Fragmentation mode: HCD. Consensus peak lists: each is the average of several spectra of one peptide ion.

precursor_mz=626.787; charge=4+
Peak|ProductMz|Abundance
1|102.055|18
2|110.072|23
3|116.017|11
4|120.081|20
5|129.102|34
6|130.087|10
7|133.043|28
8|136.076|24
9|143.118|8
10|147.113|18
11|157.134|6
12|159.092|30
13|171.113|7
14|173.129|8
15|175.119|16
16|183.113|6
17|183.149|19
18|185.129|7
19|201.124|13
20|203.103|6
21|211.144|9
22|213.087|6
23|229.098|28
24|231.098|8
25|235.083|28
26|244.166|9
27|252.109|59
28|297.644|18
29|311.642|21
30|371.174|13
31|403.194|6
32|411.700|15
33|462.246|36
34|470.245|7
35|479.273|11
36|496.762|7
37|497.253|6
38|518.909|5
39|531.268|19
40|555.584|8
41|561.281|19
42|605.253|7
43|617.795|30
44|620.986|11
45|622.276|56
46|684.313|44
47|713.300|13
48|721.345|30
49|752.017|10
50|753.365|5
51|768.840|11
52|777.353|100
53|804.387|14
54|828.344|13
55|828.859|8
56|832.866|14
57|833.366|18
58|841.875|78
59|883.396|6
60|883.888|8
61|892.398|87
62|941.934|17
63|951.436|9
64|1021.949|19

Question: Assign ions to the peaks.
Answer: 102.055: E immonium, 110.072: H immonium, 120.081: F immonium, 129.102: y1-H2O, 130.087: y1-NH3, 133.043: C(cam) immonium, 147.113: y1, 159.092: W immonium, 173.129: internal-VT-CO, 183.113: internal-VT-H2O, 183.149: internal-PI-CO, 201.124: internal-VT, 203.103: internal-TE-CO, 211.144: internal-PI, 213.087: internal-TE-H2O, 231.098: internal-TE, 235.083: b2-NH3, 252.109: b2, 311.642: b5^2, 371.174: internal-PIC(cam), 411.700: b7^2, 462.246: b4, 470.245: internal-PIC(cam)V, 496.762: y7^2, 561.281: y8^2, 605.253: b5-NH3, 622.276: b5, 684.313: y10^2, 721.345: b6, 768.840: y11-NH3^2, 777.353: y11^2, 804.387: b7-H2O, 832.866: y12-H2O^2, 833.366: y12-NH3^2, 841.875: y12^2, 883.396: y13-H2O^2, 883.888: y13-NH3^2, 892.398: y13^2, 941.934: y14^2, 951.436: b8, 1021.949: y15^2

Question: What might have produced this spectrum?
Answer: NHPIC(cam)VTEWMDEC(cam)RREPFK
Certainty: 0.99